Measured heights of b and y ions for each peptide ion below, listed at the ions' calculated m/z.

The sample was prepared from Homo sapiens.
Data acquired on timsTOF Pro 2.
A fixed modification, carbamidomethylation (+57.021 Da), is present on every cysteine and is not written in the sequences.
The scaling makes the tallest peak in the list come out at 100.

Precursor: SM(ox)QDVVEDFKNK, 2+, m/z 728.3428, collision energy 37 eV
261.156 <45> = y2;
363.133 <24> = b3;
478.160 <73> = b4;
536.319 <46> = y4;
577.229 <35> = b5;
651.346 <30> = y5;
676.297 <100> = b6;
780.389 <25> = y6;
805.340 <32> = b7;
879.457 <4> = y7;
978.525 <45> = y8;
1093.552 <11> = y9;
1221.611 <36> = y10

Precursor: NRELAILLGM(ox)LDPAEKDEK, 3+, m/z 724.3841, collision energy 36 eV
391.182 <57> = y3;
400.194 <47> = b3;
408.709 <70> = y7^2;
519.277 <34> = y4;
584.315 <29> = b5;
596.282 <100> = y10^2;
697.399 <42> = b6;
719.357 <48> = y6;
810.483 <20> = b7;
816.410 <36> = y7;
923.567 <58> = b8;
931.437 <17> = y8;
948.498 <59> = b17^2;
980.589 <15> = b9;
1013.020 <30> = b18^2;
1044.521 <56> = y9;
1127.624 <17> = b10;
1248.578 <23> = y11;
1355.735 <27> = b12

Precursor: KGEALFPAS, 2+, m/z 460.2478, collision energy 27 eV
274.140 <78> = y3;
315.166 <58> = b3;
421.208 <82> = y4;
499.287 <100> = b5;
646.356 <94> = b6;
743.409 <71> = b7;
814.446 <42> = b8

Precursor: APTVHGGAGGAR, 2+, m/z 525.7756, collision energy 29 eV
270.145 <54> = b3;
488.258 <78> = y6;
545.279 <73> = y7;
682.338 <100> = y8;
781.406 <31> = y9;
882.454 <50> = y10

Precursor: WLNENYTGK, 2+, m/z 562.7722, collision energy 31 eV
300.171 <52> = b2;
468.245 <61> = y4;
582.288 <70> = y5;
711.331 <26> = y6;
825.374 <37> = y7;
938.458 <100> = y8;
978.432 <10> = b8

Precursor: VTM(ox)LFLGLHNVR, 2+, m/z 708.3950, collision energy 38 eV
348.159 <32> = b3;
388.230 <34> = y3;
461.243 <33> = b4;
525.289 <50> = y4;
608.311 <40> = b5;
638.373 <32> = y5;
695.395 <100> = y6;
721.395 <78> = b6;
808.479 <56> = y7;
955.547 <30> = y8;
1068.631 <55> = y9;
1215.667 <29> = y10

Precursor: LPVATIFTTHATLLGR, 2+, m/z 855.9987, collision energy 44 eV
211.144 <50> = b2;
381.250 <46> = b4;
482.297 <61> = b5;
559.356 <71> = y5;
595.381 <46> = b6;
630.393 <58> = y6;
767.452 <55> = y7;
843.497 <77> = b8;
868.500 <100> = y8;
944.545 <30> = b9;
969.548 <80> = y9;
1116.616 <30> = y10;
1152.641 <30> = b11;
1229.700 <56> = y11;
1330.748 <28> = y12;
1366.773 <11> = b13;
1401.785 <24> = y13;
1479.857 <22> = b14;
1500.853 <35> = y14;
1597.906 <28> = y15

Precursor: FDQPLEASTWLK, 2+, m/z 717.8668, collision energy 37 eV
263.103 <70> = b2;
391.161 <62> = b3;
446.276 <72> = y3;
547.324 <64> = y4;
634.356 <57> = y5;
705.393 <95> = y6;
730.341 <40> = b6;
801.378 <56> = b7;
834.436 <37> = y7;
947.520 <51> = y8;
989.457 <62> = b9;
1044.572 <100> = y9;
1172.631 <67> = y10;
1287.658 <6> = y11;
1288.621 <53> = b11

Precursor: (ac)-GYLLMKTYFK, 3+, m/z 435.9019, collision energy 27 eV
343.697 <100> = y5^2;
376.187 <64> = b3;
409.217 <74> = y6^2;
465.760 <63> = y7^2;
558.292 <12> = y4;
686.387 <37> = y5;
817.428 <28> = y6;
930.512 <35> = y7

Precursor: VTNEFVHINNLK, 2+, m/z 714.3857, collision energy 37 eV
315.166 <34> = b3;
374.240 <76> = y3;
444.209 <47> = b4;
488.283 <100> = y4;
591.277 <54> = b5;
601.367 <36> = y5;
738.426 <78> = y6;
827.405 <52> = b7;
837.494 <44> = y7;
984.562 <55> = y8;
1168.575 <39> = b10;
1281.659 <32> = b11